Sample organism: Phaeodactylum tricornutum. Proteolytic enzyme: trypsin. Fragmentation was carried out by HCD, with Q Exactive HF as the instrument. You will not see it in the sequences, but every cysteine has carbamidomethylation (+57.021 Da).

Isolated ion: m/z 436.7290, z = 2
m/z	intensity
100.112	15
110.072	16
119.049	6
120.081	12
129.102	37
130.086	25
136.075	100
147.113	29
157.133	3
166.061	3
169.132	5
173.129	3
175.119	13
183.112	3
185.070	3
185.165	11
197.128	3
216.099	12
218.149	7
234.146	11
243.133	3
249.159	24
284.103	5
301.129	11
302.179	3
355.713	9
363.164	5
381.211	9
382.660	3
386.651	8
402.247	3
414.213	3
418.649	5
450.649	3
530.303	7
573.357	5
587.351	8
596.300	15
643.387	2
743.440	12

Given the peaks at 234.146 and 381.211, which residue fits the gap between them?
With a residue mass of 147.068, phenylalanine (F) matches the gap of 147.065.

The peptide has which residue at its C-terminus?
The residue is lysine (K).

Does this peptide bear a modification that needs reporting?
Negative.

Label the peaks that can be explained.
147.113 (y1 +K), 234.146 (y2 +S), 381.211 (y3 +F), 596.300 (y5 +TN), 129.102 (y1-H2O), 130.086 (y1-NH3), 249.159 (a2), 216.099 (internal-TN), 363.164 (internal-TNF), 120.081 (imm. F), 136.075 (imm. Y)

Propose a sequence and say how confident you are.
* YITNFSK: 90%

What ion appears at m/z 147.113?
The m/z 147.113 peak is y1, meaning the last residue (K), charge 1+.

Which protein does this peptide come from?
Small ribosomal subunit protein bS6c (rps6, A0T0L0), residues 74 to 80.